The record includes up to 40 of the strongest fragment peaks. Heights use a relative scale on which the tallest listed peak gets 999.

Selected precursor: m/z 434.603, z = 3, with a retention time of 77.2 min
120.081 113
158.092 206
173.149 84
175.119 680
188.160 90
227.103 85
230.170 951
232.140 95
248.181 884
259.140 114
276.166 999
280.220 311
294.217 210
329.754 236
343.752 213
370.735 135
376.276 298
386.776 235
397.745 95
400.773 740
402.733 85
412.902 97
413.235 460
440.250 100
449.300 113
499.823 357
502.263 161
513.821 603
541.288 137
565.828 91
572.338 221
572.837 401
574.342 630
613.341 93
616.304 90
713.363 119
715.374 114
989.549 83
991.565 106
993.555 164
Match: (+229.16)-K(+229.16)VNPETR - 99%
Molecular formula: C51[13C]8H102N14[15N]2O16; Theoretical neutral mass: 1300.7869 Da; Share of listed intensity explained: 47%; Bond coverage: 6 of 6; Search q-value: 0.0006; Protein match: Surfeit locus protein 1 (SURF1, Q15526); Residues: 186-192; Species: Homo sapiens; Precursor neutral mass: 1300.787 Da
Annotated peaks: y1-17 = 158.092, y1 = 175.119, whole tag = 230.170, y2-17 = 259.140, y2 = 276.166, b1^2+ = 294.217, b2^2+ = 343.752, b3^2+ = 400.773, b4^2+ = 449.300, y4 = 502.263, b5^2+ = 513.821, y5 = 616.304, y6 = 715.374

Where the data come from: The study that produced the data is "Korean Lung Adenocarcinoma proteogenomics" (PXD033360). Species of origin: Homo sapiens. Sample conditions: material: lung tissue; clinical group: never-smoker lung adenocarcinoma without EGFR or ALK alteration; extract: tryptic peptides, high-pH reversed-phase fraction, global proteome; fraction: 7. Proteins were cut into peptides with trypsin. Fragmentation by HCD; spectra measured on Q Exactive.